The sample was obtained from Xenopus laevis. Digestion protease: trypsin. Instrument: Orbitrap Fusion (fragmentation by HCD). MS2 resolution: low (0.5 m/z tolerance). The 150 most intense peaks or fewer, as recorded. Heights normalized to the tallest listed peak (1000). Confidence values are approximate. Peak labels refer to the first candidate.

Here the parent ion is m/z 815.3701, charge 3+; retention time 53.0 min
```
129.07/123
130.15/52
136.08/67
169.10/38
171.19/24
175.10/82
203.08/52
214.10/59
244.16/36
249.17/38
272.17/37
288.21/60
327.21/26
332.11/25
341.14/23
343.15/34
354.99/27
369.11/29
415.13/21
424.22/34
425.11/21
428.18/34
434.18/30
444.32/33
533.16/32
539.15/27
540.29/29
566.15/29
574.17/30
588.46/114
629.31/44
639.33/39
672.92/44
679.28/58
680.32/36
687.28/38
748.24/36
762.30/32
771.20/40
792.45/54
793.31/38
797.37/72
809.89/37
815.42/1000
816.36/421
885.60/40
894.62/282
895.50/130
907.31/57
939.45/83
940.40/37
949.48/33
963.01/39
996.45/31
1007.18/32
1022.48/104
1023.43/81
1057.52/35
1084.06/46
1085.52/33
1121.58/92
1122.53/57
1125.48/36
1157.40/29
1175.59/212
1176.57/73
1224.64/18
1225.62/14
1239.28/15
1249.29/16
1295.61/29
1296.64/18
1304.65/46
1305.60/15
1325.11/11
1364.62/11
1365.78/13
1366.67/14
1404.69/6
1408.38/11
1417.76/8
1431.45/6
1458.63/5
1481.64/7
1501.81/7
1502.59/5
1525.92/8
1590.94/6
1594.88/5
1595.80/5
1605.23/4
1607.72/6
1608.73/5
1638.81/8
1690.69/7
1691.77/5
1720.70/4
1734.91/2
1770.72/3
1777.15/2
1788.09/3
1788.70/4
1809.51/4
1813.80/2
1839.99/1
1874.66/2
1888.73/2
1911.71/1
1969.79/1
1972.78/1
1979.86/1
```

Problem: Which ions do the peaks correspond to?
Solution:
y1 175.10
y2 288.21
y5 679.28
y6 792.45
y7 907.31
y8 1022.48
y9 1121.58
y11 1364.62
y13 2+ 797.37
y14 1690.69
y15 2+ 894.62
y16 2+ 963.01
y19 3+ 748.24
y20 2+ 1157.40
b2 203.08
b3 332.11
y15-H2O 2+ 885.60
b4-H2O 415.13
b6-H2O 639.33
b13-H2O 1404.69
a6 629.31
y8 13C 1023.43
y9 13C 1122.53
y14 13C 1691.77

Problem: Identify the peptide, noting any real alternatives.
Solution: MAETSHPPNDDKVDDIMMELR [confident, 99%]

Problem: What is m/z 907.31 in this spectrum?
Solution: The signal at m/z 907.31 corresponds to y7, namely the last 7 residues (DIMMELR), charge 1+.

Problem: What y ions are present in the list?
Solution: y1, y2, y5, y6, y7, y8, y9, y11, y13, y14, y15, y16, y19 and y20.

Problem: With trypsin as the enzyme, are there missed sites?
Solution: The count is 1, after K12.